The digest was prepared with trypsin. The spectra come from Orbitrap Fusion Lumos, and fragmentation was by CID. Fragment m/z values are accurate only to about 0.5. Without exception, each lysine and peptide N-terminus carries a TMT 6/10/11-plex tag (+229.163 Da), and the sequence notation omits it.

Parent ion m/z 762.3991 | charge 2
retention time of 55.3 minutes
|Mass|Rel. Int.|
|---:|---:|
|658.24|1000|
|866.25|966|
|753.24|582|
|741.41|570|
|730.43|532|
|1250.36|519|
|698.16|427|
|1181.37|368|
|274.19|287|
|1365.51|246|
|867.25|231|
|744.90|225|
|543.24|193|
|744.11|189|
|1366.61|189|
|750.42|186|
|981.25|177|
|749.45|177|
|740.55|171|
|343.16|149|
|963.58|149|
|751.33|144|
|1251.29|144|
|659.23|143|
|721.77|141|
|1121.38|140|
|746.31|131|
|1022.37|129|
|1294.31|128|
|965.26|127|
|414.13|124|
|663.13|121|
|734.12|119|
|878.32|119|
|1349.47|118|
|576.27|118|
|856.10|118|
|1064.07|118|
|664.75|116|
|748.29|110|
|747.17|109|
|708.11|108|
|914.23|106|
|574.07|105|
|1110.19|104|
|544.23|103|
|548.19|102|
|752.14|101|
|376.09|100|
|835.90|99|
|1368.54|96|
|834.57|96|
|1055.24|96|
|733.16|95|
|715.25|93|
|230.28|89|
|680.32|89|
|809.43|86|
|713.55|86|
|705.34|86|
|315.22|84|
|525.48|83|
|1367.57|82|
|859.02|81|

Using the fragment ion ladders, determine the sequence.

The neutral mass is 1522.784 Da for the 2+ precursor at m/z 762.3991.

Beginning at water plus a proton (19.018), read the y ions from the C-terminus:
y2 274.19: +255.17 = tentatively R + V, order unknown
y ion 809.43: +535.24 = a gap, not read here
y ion 866.25: +56.82 = G
y ion 981.25: +115.00 = D
y ion 1110.19: +128.94 = E
y ion 1181.37: +71.18 = A
Taking the last y ion from MH+ leaves 342.42 = L/I with the terminal +229.16

b ions: N-terminus first, starting mass one proton (1.007):
b1 343.16: +342.15 = L/I with the terminal +229.16
b2 414.13: +70.97 = A
b3 543.24: +129.11 = E
b4 658.24: +115.00 = D
b5 715.25: +57.01 = G
b6 878.32: +163.07 = Y
b7 965.26: +86.94 = S
b8 1022.37: +57.11 = G
b9 1121.38: +99.01 = V
b10 1250.36: +128.98 = E
b11 1349.47: +99.11 = V
Gap from the last b ion to MH+ - H2O: 156.31 = R

Record: peptide LAEDGYSGVEVR, matched; mass 1522.783 Da, calculated. Note that the steps do not separate L from I.

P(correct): 0.99
Peaks accounted for: 274.19 = y2 | 315.22 = a1 | 343.16 = b1 | 414.13 = b2 | 543.24 = b3 | 658.24 = b4 | 659.23 = b4 isotope | 715.25 = b5 | 753.24 = precursor-H2O 2+ | 809.43 = y7 | 866.25 = y8 | 867.25 = y8 isotope | 878.32 = b6 | 965.26 = b7 | 981.25 = y9 | 1022.37 = b8 | 1110.19 = y10 | 1121.38 = b9 | 1181.37 = y11 | 1250.36 = b10 | 1251.29 = b10 isotope | 1349.47 = b11